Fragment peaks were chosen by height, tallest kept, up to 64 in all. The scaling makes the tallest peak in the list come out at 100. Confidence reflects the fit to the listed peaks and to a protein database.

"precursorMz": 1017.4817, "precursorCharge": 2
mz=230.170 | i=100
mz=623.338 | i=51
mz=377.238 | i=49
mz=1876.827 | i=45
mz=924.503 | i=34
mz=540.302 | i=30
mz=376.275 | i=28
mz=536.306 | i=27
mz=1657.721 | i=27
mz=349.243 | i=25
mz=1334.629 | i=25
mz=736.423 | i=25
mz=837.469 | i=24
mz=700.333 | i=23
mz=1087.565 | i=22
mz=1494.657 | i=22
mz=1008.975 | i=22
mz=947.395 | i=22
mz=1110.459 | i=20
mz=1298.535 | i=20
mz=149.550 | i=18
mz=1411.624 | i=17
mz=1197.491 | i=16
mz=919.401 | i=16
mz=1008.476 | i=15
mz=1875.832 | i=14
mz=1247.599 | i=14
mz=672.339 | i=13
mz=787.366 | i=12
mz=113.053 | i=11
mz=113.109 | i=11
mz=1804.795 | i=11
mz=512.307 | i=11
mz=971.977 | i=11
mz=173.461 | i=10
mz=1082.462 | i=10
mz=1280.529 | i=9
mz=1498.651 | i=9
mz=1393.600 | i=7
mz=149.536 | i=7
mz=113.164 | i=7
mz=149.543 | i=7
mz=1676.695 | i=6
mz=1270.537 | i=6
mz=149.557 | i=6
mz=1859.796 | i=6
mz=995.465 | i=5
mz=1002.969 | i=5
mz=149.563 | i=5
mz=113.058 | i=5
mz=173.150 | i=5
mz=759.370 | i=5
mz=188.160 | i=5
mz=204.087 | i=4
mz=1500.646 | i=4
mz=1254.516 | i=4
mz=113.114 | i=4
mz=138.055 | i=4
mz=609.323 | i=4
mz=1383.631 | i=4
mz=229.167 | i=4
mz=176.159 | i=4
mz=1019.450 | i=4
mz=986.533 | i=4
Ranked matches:
1. [+229.1629]-FYC[+57.0215]SC[+57.0215]YSTLSC[+57.0215]K[+229.1629] 99%
Calculated monoisotopic mass: 2032.9462 Da | Precursor error: +1.3 ppm | Share of listed intensity explained: 76% | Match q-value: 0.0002 | From protein: Hyaluronidase PH-20 (SPAM1, P38567) | Location: 433-444 | Order not shown by the fragments: none
Ion assignments:
mz=230.170 | i=100 | ann=whole tag
mz=623.338 | i=51 | ann=y(3)
mz=377.238 | i=49 | ann=b(1)
mz=1876.827 | i=45 | ann=?
mz=924.503 | i=34 | ann=y(6)
mz=540.302 | i=30 | ann=b(2)
mz=376.275 | i=28 | ann=y(1)
mz=536.306 | i=27 | ann=y(2)
mz=1657.721 | i=27 | ann=y(11)
mz=349.243 | i=25 | ann=a(1)
mz=1334.629 | i=25 | ann=y(9)
mz=736.423 | i=25 | ann=y(4)
mz=837.469 | i=24 | ann=y(5)
mz=700.333 | i=23 | ann=b(3)
mz=1087.565 | i=22 | ann=y(7)
mz=1494.657 | i=22 | ann=y(10)
mz=1008.975 | i=22 | ann=parent-NH3++
mz=947.395 | i=22 | ann=b(5)
mz=1110.459 | i=20 | ann=b(6)
mz=1298.535 | i=20 | ann=b(8)
mz=149.550 | i=18 | ann=?
mz=1411.624 | i=17 | ann=b(9)
mz=1197.491 | i=16 | ann=b(7)
mz=919.401 | i=16 | ann=a(5)
mz=1008.476 | i=15 | ann=parent-H2O++
mz=1875.832 | i=14 | ann=?
mz=1247.599 | i=14 | ann=y(8)
mz=672.339 | i=13 | ann=a(3)
mz=787.366 | i=12 | ann=b(4)
mz=113.053 | i=11 | ann=?
mz=113.109 | i=11 | ann=?
mz=1804.795 | i=11 | ann=?
mz=512.307 | i=11 | ann=a(2)
mz=971.977 | i=11 | ann=?
mz=173.461 | i=10 | ann=?
mz=1082.462 | i=10 | ann=a(6)
mz=1280.529 | i=9 | ann=b(8)-H2O
mz=1498.651 | i=9 | ann=b(10)
mz=1393.600 | i=7 | ann=b(9)-H2O
mz=149.536 | i=7 | ann=?
mz=113.164 | i=7 | ann=?
mz=149.543 | i=7 | ann=?
mz=1676.695 | i=6 | ann=?
mz=1270.537 | i=6 | ann=a(8)
mz=149.557 | i=6 | ann=?
mz=1859.796 | i=6 | ann=?
mz=995.465 | i=5 | ann=?
mz=1002.969 | i=5 | ann=?
mz=149.563 | i=5 | ann=?
mz=113.058 | i=5 | ann=?
mz=173.150 | i=5 | ann=?
mz=759.370 | i=5 | ann=a(4)
mz=188.160 | i=5 | ann=?
mz=204.087 | i=4 | ann=?
mz=1500.646 | i=4 | ann=?
mz=1254.516 | i=4 | ann=?
mz=113.114 | i=4 | ann=?
mz=138.055 | i=4 | ann=?
mz=609.323 | i=4 | ann=?
mz=1383.631 | i=4 | ann=a(9)
mz=229.167 | i=4 | ann=?
mz=176.159 | i=4 | ann=?
mz=1019.450 | i=4 | ann=?
mz=986.533 | i=4 | ann=?

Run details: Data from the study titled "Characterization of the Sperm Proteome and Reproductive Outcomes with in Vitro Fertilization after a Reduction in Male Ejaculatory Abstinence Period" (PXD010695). organism=Homo sapiens. Experimental condition: material: sperm from semen; clinical group: normal. Enzyme: trypsin. Tandem mass spectra were obtained on Orbitrap Fusion by means of HCD fragmentation.